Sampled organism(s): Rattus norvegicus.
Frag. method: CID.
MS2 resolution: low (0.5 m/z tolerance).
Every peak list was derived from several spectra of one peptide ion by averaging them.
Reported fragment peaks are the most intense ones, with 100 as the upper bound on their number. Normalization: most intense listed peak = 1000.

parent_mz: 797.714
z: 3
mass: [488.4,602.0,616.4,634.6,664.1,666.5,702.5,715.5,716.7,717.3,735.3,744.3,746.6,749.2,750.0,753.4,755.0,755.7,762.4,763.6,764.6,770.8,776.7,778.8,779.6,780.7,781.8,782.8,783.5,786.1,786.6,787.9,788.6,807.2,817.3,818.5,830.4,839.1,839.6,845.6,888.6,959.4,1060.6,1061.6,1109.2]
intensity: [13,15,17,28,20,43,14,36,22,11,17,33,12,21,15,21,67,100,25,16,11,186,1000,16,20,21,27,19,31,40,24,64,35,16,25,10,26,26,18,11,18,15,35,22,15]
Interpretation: LGLM(ox)RDDTM(ox)HETEDVKEAIR
Reliability: confident
Formula: C97H163N29O37S2
Matched intensity: 11%
Bond coverage: 3 of 19
Fragment annotation: b11^2 (666.5) | y6 (715.5) | y13^2 (787.9) | b7 (817.3) | b14^2 (839.1) | y9 (1060.6) | y9 13C (1061.6)